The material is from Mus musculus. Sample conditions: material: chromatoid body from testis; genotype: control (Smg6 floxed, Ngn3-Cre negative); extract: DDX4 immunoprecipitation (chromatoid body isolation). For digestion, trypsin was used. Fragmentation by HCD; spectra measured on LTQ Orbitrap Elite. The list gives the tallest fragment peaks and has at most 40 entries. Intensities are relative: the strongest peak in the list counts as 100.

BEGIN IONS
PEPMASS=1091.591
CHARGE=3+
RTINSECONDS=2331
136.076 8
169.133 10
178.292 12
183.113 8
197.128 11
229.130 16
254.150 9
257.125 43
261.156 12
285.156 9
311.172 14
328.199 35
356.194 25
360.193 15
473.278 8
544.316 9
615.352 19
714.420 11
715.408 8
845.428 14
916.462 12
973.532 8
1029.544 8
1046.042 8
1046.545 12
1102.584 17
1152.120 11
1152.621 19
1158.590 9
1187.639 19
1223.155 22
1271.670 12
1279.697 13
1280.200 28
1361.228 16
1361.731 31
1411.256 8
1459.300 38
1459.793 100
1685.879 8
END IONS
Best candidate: VGAGAPVYLAAVLEYLTAEILELAGNAARDNK
Estimated probability: 99%
Modified residues: none
Chemical formula: C147H238N38O46
Cleavages seen: 16 of 31
Stretches of unproven order: V1-G4, P6-V7, E14-L16, T17-I20, G25-D30, N31-K32
Peaks accounted for: y2 +NK (261.156), y8 (845.428), y9 +A (916.462), y10 +L (1029.544), y11 +E (1158.590), y12 +L (1271.670), y16 (1685.879), y19^2 +EYL (1046.042), y20^2 +L (1102.584), y21^2 +V (1152.120), y22^2 +A (1187.639), y23^2 +A (1223.155), y24^2 +L (1279.697), y25^2 +Y (1361.228), y27^2 +PV (1459.300), b4 (285.156), b5 +A (356.194), a5 (328.199), int. NAA (257.125), int. PVY (360.193), int. PVYL (473.278), int. PVYLA (544.316), int. PVYLAA (615.352), imm(Y) (136.076), y19^2 M+1 (1046.545), y21^2 M+1 (1152.621), y24^2 M+1 (1280.200), y25^2 M+1 (1361.731), y27^2 M+1 (1459.793)